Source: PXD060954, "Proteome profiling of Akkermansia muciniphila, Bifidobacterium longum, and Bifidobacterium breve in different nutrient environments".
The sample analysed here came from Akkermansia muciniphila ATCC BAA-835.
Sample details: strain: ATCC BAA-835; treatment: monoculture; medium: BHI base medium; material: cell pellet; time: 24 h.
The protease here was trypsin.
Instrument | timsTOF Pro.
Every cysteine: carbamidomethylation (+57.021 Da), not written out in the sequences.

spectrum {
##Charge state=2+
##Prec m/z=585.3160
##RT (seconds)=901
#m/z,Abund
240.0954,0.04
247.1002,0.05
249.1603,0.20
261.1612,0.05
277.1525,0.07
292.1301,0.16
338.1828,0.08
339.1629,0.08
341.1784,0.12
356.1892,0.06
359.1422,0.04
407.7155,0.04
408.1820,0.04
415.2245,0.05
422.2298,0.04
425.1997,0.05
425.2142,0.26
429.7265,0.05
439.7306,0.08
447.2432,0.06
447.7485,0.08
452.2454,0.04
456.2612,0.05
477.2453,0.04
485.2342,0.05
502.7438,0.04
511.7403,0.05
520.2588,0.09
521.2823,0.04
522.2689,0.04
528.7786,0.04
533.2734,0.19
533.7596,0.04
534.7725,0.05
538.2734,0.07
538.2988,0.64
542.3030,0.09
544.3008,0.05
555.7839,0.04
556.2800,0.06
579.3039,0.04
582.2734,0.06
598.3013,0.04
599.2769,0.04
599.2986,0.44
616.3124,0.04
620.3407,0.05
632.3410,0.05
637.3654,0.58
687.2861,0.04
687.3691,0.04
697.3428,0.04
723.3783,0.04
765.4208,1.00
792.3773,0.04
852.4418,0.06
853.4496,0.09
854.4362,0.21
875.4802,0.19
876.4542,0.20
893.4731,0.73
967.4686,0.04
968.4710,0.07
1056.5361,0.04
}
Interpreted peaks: 249.16 -> a2, 277.15 -> b2, 292.13 -> YQ internal, 338.18 -> y2, 408.18 -> y3-NH3, 425.21 -> y3, 447.24 -> y7++, 520.26 -> y8-NH3++, 528.78 -> y8++, 533.27 -> b4, 538.30 -> y4, 620.34 -> y5-NH3, 632.34 -> b5, 637.37 -> y5, 765.42 -> y6, 875.48 -> y7-H2O, 876.45 -> y7-NH3, 893.47 -> y7, 1056.54 -> y8
Matches: {"LYQQVLSYR": "confident"}
Mods: none
Precursor mass error: -5.6 ppm
Intensity explained: 62%
Protein: TolC family protein (Amuc_0354, B2UMY7)
Position in protein: 175-183
Observed mass: 1168.617 Da
Residues whose order the peaks leave open: Y8-R9